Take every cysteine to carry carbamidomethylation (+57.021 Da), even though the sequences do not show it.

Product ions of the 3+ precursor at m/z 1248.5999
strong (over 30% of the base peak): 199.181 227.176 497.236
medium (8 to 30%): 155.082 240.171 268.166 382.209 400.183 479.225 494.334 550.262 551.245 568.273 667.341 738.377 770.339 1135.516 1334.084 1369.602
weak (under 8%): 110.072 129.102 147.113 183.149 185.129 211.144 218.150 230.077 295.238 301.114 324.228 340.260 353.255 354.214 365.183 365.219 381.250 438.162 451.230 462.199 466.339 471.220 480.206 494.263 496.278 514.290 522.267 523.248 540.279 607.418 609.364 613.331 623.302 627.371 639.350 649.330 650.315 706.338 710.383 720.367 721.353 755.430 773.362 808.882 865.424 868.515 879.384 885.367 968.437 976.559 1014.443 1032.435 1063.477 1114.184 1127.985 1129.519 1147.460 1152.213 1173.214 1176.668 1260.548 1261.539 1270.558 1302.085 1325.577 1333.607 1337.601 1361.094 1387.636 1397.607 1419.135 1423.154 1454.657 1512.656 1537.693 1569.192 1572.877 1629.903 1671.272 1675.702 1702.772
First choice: ILIPGINDAVAPVTDEEHALYDHIDFDM(ox)EEFAK
Certainty: 99%
Mods: oxidation on M28; Elemental formula: C168H251N39O56S; Calculated mass: 3742.7713 Da; Error: +1.8 ppm; Measured neutral mass: 3742.778 Da; Order taken from the database: P4-G5, N7-D8, P12-D15, E16-L20, Y21-D22
Annotated peaks:
- b2, 227.176
- a2, 199.181
- internal-PGIND, 497.236
- internal-PGIN, 382.209
- internal-IPG, 268.166
- y30 3+, 1135.516
- internal-PG, 155.082
- y22 2+, 1334.084
- internal-PGINDA, 568.273
- b5, 494.334
- y23 2+, 1369.602
- y6, 770.339
- internal-GIND, 400.183
- b3, 340.260
- internal-NDA, 301.114
- internal-LIPG, 381.250
- y3, 365.219
- internal-EHAL, 451.230
- y8, 1032.435
- y4, 494.263
- y22-CH4SO 2+, 1302.085
- y9, 1147.460
- y11, 1397.607
- y23-CH4SO 2+, 1337.601
- y1, 147.113
- y6-CH4SO, 706.338
- y2, 218.150
- b6, 607.418
- y24 2+, 1419.135
- y25 2+, 1454.657
- imm H, 110.072
- y30 2+, 1702.772
- y1-H2O, 129.102
- internal-LIP, 324.228
- y27 2+, 1569.192
- internal-ND, 230.077
- internal-IP, 211.144
- y8-CH4SO, 968.437
- y22-NH3 2+, 1325.577
- y10, 1260.548
- y31 3+, 1173.214
- a5, 466.339
- y23-NH3 2+, 1361.094
- y18 2+, 1127.985
- y7, 885.367
- internal-IP-CO, 183.149
- y5, 623.302
- y13, 1675.702
- internal-AL, 185.129
- y11-CH4SO, 1333.607

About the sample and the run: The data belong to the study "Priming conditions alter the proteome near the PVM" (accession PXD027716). Sample origin: Mus musculus. The study maps proteins near the Toxoplasma gondii parasitophorous vacuole membrane in infected mouse bone marrow-derived dendritic cells primed in different ways (unprimed, Pam3CSK4, IFN gamma, IFN gamma plus Pam3CSK4). Vacuole membrane regions or GBP2-positive vacuole regions were photo-biotinylated by AutoSTOMP, enriched and identified by label-free proteomics. Only one run is deposited here. Experimental condition: strain: T. gondii ME49 expressing GFP and luciferase; material: bone marrow-derived dendritic cells; treatment: Toxoplasma gondii infection; time: 2 h post-infection. Protease: trypsin. The instrument was Q Exactive HF, and the fragmentation method was HCD.